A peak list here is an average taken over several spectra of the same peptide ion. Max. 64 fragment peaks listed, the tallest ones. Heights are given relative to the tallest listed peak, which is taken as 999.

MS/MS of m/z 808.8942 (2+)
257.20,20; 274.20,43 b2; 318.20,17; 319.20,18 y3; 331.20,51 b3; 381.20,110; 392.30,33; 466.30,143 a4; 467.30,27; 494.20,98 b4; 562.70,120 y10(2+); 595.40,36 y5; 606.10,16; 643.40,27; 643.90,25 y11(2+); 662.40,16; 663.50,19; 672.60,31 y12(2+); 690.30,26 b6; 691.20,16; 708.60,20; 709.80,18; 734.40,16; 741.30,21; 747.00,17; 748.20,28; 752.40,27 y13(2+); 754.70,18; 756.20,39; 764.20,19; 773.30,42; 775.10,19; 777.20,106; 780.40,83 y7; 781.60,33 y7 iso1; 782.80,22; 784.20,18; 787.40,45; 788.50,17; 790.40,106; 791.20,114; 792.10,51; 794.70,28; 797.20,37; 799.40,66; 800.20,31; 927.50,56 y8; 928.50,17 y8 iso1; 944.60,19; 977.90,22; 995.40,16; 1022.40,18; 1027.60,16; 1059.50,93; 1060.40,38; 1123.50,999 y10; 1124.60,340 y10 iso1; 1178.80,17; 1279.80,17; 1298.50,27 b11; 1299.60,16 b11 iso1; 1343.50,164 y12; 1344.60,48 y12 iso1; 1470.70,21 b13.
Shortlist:
- LC(+57.02)GYPVM(+15.99)GQYLTAK	99%
Chemical formula: C72H113N17O21S2 | Species: Schizosaccharomyces pombe | Residues whose order the peaks leave open: P5-V6, G8-Q9, Y10-L11, T12-A13

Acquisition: Material from Schizosaccharomyces pombe was analysed. Frag. method: CID. Fragment tolerance: 0.5 m/z.